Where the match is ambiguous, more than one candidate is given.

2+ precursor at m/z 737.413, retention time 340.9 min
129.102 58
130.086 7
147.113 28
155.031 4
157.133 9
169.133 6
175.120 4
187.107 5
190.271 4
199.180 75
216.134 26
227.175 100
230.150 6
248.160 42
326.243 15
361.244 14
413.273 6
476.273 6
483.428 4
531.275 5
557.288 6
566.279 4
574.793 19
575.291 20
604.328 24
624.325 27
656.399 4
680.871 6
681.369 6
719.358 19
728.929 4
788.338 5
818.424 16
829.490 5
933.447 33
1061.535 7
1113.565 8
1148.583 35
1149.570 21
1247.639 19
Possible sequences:
1) LLVSKDVDQDITK (prob. 0.99)
Formula: C64H112N16O23
Backbone bonds with an ion: 12 of 12
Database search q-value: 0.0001
Protein match: Importin subunit alpha (TRIADDRAFT_56212, B3RXH6)
Annotated peaks: [(147.113, "y1"), (248.160, "y2"), (361.244, "y3"), (476.273, "y4"), (604.328, "y5"), (719.358, "y6"), (818.424, "y7"), (933.447, "y8"), (1061.535, "y9"), (531.275, "y9 2+"), (1148.583, "y10"), (574.793, "y10 2+"), (1247.639, "y11"), (624.325, "y11 2+"), (680.871, "y12 2+"), (227.175, "b2"), (326.243, "b3"), (413.273, "b4"), (656.399, "b6"), (1113.565, "b10"), (557.288, "b10 2+"), (129.102, "y1-H2O"), (130.086, "y1-NH3"), (230.150, "y2-H2O"), (566.279, "y10-NH3 2+"), (199.180, "a2"), (187.107, "int. VS"), (216.134, "int. SK"), (575.291, "y10 2+ M+1"), (681.369, "y12 2+ M+1")]

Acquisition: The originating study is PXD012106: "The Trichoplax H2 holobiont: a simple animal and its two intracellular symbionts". The material is from Trichoplax sp. H2. Recorded for this sample: material: whole animals. Enzyme: trypsin. Precursors were fragmented using HCD; instrument: Q Exactive.